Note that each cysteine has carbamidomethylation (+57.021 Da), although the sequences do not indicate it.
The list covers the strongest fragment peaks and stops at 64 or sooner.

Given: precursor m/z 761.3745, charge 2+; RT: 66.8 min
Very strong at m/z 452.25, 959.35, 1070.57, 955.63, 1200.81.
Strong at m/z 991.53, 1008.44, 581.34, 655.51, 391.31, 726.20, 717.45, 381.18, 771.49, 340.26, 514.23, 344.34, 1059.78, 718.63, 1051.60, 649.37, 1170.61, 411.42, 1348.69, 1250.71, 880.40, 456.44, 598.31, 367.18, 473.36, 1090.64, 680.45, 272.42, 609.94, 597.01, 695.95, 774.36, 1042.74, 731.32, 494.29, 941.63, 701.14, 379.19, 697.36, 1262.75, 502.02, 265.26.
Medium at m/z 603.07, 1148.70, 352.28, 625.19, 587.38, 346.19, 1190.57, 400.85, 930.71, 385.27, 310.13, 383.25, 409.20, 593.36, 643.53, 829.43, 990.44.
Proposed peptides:
1. DRIEQEAVEYNR	99%
Modifications: none
Chemical formula: C63H100N20O24
Error: +8.2 ppm
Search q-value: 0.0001
Measured neutral mass: 1520.734 Da
Order taken from the database: D1-R2, Y10-R12
Peak labels:
b(3): 385.27
y(3): 452.25
b(4): 514.23
y(4): 581.34
b(5)-NH3: 625.19
y(5): 680.45
b(6): 771.49
y(7): 880.40
b(8): 941.63
y(8)-H2O: 990.44
y(8): 1008.44
b(9): 1070.57
y(10): 1250.71

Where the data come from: The biological material was derived from Leishmania donovani. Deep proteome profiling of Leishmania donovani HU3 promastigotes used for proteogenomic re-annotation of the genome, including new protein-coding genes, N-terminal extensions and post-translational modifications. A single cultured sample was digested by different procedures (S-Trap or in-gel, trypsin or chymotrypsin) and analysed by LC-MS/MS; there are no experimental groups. Recorded for this sample: strain: HU3; material: promastigote cells; time: mid-logarithmic growth phase; medium: RPMI with 10% fetal bovine serum and hemin. Cleaved with trypsin. Instrument used: LTQ Orbitrap Velos. The fragment scans are low resolution (about ±0.5 m/z).